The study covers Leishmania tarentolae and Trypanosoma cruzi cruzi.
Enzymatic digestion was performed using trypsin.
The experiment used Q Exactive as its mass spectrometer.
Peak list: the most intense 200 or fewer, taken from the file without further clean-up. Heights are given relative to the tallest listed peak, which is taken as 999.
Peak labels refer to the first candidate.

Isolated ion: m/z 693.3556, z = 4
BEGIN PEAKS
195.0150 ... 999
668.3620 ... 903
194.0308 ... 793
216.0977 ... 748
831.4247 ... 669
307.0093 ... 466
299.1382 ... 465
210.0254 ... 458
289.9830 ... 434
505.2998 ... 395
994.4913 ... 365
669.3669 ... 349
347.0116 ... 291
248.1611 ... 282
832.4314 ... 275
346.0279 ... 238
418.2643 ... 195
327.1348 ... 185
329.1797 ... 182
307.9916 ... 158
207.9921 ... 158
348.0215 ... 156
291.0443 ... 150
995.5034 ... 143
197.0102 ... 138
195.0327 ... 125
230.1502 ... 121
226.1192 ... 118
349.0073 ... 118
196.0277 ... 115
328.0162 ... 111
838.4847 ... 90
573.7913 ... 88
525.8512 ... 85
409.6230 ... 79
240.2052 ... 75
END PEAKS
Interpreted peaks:
m/z 248.1611: y2
m/z 418.2643: y4
m/z 505.2998: y5
m/z 668.3620: y6
m/z 831.4247: y7
m/z 994.4913: y8
m/z 216.0977: b2
m/z 329.1797: b3
m/z 838.4847: b7
m/z 230.1502: y2-H2O
m/z 226.1192: PQ internal
m/z 299.1382: YY-CO internal
m/z 327.1348: YY internal
m/z 669.3669: y6 M+1
m/z 832.4314: y7 M+1
m/z 995.5034: y8 M+1
Best match: TNLPQRKPQNQWEGVYYYSGITK
Probability correct: 90%
Modified residues: none; Molecular formula: C126H188N34O37; Theoretical neutral mass: 2769.3875 Da; Precursor error: +2.1 ppm; Bonds covered: 9 of 22; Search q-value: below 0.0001; Protein: Pentacotripeptide-repeat region of PRORP domain-containing protein (LtaPh_2904451, A0A640KL19); Neutral mass: 2769.393 Da; Stretches of unproven order: T1-N2, P4-K7, P8-V15, G20-I21, T22-K23